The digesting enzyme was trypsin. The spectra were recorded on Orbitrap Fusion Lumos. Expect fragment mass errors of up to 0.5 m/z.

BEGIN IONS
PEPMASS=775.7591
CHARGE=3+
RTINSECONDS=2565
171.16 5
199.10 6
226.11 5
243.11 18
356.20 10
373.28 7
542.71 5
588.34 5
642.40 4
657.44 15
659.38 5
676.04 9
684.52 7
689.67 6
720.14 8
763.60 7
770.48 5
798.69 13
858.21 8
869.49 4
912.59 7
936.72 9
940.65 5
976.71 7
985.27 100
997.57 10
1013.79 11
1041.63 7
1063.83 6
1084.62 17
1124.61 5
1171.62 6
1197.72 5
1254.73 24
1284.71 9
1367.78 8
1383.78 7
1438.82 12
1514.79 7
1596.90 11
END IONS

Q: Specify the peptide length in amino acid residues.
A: It has 23 residues.

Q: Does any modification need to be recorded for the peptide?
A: Negative.

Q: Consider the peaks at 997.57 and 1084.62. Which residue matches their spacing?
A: That is a gap of 87.05, so it matches serine (S) (residue mass 87.03).

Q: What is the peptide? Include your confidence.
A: VVTPDVYIAIGISGAVQHVAGMK
Probability correct: 99%

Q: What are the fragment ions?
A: 171.16 -> a_2+ | 199.10 -> b_2+ | 356.20 -> y_11-H2O+++ | 542.71 -> y_11++ | 642.40 -> y_6+ | 770.48 -> y_7+ | 858.21 -> y_17++ | 997.57 -> y_10+ | 1013.79 -> y_20++ | 1084.62 -> y_11+ | 1197.72 -> y_12+ | 1254.73 -> y_13+ | 1438.82 -> y_15+